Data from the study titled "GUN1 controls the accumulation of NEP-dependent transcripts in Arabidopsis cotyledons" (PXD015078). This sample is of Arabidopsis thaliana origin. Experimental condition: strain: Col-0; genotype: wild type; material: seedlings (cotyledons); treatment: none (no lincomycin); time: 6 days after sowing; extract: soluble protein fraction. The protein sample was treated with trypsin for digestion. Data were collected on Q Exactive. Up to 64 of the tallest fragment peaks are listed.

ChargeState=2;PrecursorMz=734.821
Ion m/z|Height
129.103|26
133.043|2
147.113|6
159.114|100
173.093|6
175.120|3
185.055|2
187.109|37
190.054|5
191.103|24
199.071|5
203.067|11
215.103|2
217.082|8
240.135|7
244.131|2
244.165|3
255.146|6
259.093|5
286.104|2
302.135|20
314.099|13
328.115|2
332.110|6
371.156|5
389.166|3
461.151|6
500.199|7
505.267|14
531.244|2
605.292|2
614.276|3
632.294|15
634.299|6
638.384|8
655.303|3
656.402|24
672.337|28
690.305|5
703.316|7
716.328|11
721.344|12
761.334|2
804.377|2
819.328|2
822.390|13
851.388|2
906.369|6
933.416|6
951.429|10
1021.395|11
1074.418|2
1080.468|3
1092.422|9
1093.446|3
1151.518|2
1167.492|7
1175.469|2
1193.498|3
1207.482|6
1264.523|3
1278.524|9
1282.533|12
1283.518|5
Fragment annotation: 191.103 [y(2) +TA] | 505.267 [y(5) +KDA] | 634.299 [y(6) +E] | 721.344 [y(7) +S] | 822.390 [y(8) +T] | 951.429 [y(9) +E] | 1080.468 [y(10) +E] | 1167.492 [y(11) +S] | 1282.533 [y(12) +D] | 187.109 [b(2) +SV] | 302.135 [b(3) +D] | 389.166 [b(4) +S] | 1207.482 [b(11)] | 1278.524 [b(12) +A] | 690.305 [b(13)++ +T] | 173.093 [y(2)-H2O] | 244.131 [y(3)-H2O] | 703.316 [y(7)-H2O] | 804.377 [y(8)-H2O] | 933.416 [y(9)-H2O] | 1264.523 [y(12)-H2O] | 371.156 [b(4)-H2O] | 500.199 [b(5)-H2O] | 159.114 [a(2)] | 185.055 [internal-DS-H2O] | 199.071 [internal-SE-H2O] | 203.067 [internal-DS] | 215.103 [internal-VD] | 217.082 [internal-SE] | 259.093 [internal-EE] | 314.099 [internal-DSE-H2O] | 332.110 [internal-DSE] | 461.151 [internal-DSEE]
Rank 1: SVDSEETSEKDATA (0.99)
Modified residues: none | Monoisotopic mass: 1467.6213 Da | Intensity explained: 64% | Protein match: Calreticulin-2 (CRT2, Q38858) | Measured neutral mass: 1467.627 Da | Cleavage: one end was not made by the enzyme